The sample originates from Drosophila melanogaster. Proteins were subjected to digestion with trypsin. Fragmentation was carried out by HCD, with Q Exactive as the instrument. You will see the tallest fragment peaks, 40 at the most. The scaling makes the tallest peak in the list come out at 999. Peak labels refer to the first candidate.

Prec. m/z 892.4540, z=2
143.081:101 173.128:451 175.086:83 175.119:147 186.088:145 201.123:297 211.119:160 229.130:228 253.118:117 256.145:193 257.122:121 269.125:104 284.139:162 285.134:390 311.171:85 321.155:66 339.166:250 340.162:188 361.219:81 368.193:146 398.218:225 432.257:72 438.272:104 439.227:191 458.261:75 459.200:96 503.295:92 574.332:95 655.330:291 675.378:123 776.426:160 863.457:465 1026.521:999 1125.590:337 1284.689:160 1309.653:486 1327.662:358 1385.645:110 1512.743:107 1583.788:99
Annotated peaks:
y1 +R	175.119
y3 +SV	361.219
y4 +A	432.257
y5 +A	503.295
y6 +A	574.332
y7 +T	675.378
y8 +T	776.426
y9 +S	863.457
y10 +Y	1026.521
y11 +V	1125.590
y12 +W(+15.99)	1327.662
y15 +GGA	1512.743
y16 +A	1583.788
b2 +TV	201.123
y12-H2O	1309.653
y12-H2O(2+)	655.330
b4-H2O	311.171
b5-H2O	368.193
b6-H2O	439.227
a2	173.128
internal AA	143.081
internal AGG	186.088
internal AGGA	257.122
Peptide call: TVAGGAW(+15.99)VYSTTAAASVR
Match confidence: 0.90
Calculated mass: 1782.8901 Da; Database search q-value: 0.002; Observed mass: 1782.893 Da